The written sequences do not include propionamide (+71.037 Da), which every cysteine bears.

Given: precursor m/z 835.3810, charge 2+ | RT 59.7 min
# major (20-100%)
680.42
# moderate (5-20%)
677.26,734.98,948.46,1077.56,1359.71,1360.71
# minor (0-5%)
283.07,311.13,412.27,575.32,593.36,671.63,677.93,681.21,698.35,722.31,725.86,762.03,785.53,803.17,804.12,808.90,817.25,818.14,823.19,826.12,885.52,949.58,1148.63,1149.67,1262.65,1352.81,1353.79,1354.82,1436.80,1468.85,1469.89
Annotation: 698.35 is y6 | 785.53 is y7 +S | 948.46 is y8 +Y | 1077.56 is y9 +E | 1148.63 is y10 +A | 1359.71 is y12 +PN | 762.03 is y13(2+) +Y | 311.13 is b2 +FY | 722.31 is b6 | 575.32 is b5-H2O | 283.07 is a2 | 680.42 is y12(2+) or y6-H2O | 949.58 is y8 iso1 | 1149.67 is y10 iso1 | 1360.71 is y12 iso1
Likeliest peptide: FYPNAEYSSMFVSK (prob. 99%)
Elemental formula: C78H108N16O23S
Theoretical neutral mass: 1668.7494 Da
Bonds covered: 7 of 13
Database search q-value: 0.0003
Protein: Cell surface protein cwp19 (cwp19, Q183K2)
Protein positions: 626-639
Residues whose order the peaks leave open: P3-N4, S9-K14

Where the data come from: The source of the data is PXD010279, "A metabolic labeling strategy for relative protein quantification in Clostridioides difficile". Taxonomy: Clostridioides difficile 630. The protease used was trypsin. Spectra were acquired by CID fragmentation; the instrument was LTQ Orbitrap Velos. Expect fragment mass errors of up to 0.5 m/z.